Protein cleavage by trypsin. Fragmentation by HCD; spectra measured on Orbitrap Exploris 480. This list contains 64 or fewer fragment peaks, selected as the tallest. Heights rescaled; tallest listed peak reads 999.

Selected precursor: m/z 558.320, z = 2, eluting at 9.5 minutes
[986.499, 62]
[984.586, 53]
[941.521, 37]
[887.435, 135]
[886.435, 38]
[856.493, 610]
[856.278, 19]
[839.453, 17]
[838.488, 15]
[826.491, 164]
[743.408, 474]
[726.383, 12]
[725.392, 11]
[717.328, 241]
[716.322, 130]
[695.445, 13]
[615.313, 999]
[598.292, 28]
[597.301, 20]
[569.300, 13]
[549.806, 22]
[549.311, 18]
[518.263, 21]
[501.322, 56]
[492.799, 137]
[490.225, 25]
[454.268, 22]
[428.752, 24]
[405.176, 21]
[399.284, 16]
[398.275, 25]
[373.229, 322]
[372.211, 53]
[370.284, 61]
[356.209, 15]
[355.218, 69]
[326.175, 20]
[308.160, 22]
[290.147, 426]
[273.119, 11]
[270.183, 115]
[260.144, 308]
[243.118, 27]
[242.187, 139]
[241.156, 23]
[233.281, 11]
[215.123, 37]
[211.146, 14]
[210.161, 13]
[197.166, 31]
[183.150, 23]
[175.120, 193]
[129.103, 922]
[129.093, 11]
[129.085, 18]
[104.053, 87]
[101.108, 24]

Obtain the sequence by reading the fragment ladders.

From precursor m/z 558.320 and charge 2+, the neutral mass comes to 1114.625 Da.

The y series goes from the C-terminus, and its starting value is water plus a proton (19.018):
y1 175.120: +156.102 = R
y2 290.147: +115.027 = D
y3 405.176: +115.029 = D
y4 518.263: +113.087 = L/I
y5 615.313: +97.050 = P
y6 743.408: +128.095 = K
y7 856.493: +113.085 = L/I
y8 984.586: +128.093 = K
MH+ - last y ion: 131.05 = M

b series, read from the N-terminus, beginning at a proton (1.007):
b2 260.144: +259.137 = perhaps K + M (order unknown)
b3 373.229: +113.085 = L/I
b4 501.322: +128.093 = K
b(n) 826.491: +325.169 = an unresolved gap
b(n) 941.521: +115.030 = D
Delta (MH+ - H2O - last b): 156.10 = R

Peptide matched to the spectrum: MKIKPLDDR, computed mass 1114.617 Da. Caveat: nothing in these steps tells L from I.

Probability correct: 99%
Peaks accounted for: 101.108: immonium K; 104.053: immonium M; 175.120: y1; 183.150: internal PL-CO; 211.146: internal PL; 242.187: internal KI; 243.118: b2-NH3; 260.144: b2; 273.119: y2-NH3; 290.147: y2; 308.160: y5++; 326.175: internal PLD; 355.218: b3-H2O; 370.284: internal KIK; 372.211: y6++; 373.229: b3; 405.176: y3; 428.752: y7++; 454.268: internal KPLD; 492.799: y8++; 501.322: b4; 518.263: y4; 549.311: prec-H2O++; 549.806: prec-NH3++; 597.301: y5-H2O; 598.292: y5-NH3; 615.313: y5; 725.392: y6-H2O; 726.383: y6-NH3; 743.408: y6; 826.491: b7; 838.488: y7-H2O; 856.493: y7; 941.521: b8; 984.586: y8